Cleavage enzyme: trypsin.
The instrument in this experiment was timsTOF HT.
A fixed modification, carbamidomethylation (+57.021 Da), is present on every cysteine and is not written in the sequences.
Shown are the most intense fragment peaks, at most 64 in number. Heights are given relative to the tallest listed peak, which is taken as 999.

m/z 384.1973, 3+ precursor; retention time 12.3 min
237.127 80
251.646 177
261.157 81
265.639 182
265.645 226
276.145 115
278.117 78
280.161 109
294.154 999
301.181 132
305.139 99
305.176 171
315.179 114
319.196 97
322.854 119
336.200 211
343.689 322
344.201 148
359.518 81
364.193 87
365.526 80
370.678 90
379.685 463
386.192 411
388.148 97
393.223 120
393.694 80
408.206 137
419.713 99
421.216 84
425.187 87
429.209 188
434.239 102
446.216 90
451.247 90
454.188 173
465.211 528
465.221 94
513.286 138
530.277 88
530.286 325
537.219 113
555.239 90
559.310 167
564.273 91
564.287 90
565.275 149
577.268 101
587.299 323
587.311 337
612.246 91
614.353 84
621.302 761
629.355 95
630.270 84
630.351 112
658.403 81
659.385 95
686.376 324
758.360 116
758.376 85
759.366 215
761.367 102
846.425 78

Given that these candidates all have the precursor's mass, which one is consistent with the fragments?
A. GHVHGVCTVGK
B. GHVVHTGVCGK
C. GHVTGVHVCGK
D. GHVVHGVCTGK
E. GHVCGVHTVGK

The answer is D.

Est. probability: 98%
Fragment assignments:
* 305.176 = y3
* 465.211 = y4
* 564.287 = y5
* 621.302 = y6
* 758.360 = y7
* 379.685 = y7^2+
* 294.154 = b3
* 393.223 = b4
* 530.286 = b5
* 265.645 = b5^2+
* 587.299 = b6
* 686.376 = b7
* 343.689 = b7^2+
* 370.678 = y7-H2O^2+
* 276.145 = b3-H2O
* 465.221 = b9-H2O^2+
* 559.310 = a6
* 336.200 = HVV internal
* 454.188 = HGVC internal